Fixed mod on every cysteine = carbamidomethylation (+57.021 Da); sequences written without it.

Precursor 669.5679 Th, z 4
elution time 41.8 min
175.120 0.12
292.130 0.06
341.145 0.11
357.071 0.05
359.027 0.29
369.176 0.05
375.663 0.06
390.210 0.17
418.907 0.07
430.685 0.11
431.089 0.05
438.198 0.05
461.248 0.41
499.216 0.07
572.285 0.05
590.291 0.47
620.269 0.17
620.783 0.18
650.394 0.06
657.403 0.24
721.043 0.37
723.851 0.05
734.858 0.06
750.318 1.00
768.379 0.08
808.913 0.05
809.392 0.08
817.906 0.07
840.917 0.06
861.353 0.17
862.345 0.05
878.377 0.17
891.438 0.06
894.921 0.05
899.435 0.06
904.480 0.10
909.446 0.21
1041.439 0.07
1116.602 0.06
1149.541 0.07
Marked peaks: 175.120 y1; 390.210 y3; 461.248 y4; 590.291 y5; 750.318 y6; 375.663 y6²⁺; 878.377 y7; 1041.439 y8; 909.446 b9; 768.379 b15²⁺; 817.906 b16²⁺; 899.435 b17²⁺; 572.285 y5-H2O; 861.353 y7-NH3; 430.685 y7-H2O²⁺; 369.176 b4-H2O; 891.438 b9-H2O; 723.851 b14-H2O²⁺; 808.913 b16-H2O²⁺; 809.392 b16-NH3²⁺; 292.130 int. YQ; 341.145 int. PEN; 499.216 int. PENSA
Likeliest peptide: DGTISIHNAKPENSAVYQCEATNR
Reliability: 0.90
Modified residues: only the fixed ones
Formula: C110H175N35O41S
Calculated mass: 2674.2405 Da
Matched intensity: 66%
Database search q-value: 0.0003
Protein match: Neural cell adhesion molecule L1 (LOC113050330, A0A6P6KCX6)
Order not fixed by the main ion series: D1-A9, K10-A15, T22-N23

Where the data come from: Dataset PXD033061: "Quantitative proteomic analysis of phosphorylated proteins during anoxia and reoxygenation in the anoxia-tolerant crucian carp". The sample was obtained from Carassius carassius. Protein digestion was performed with trypsin. Acquired on Q Exactive.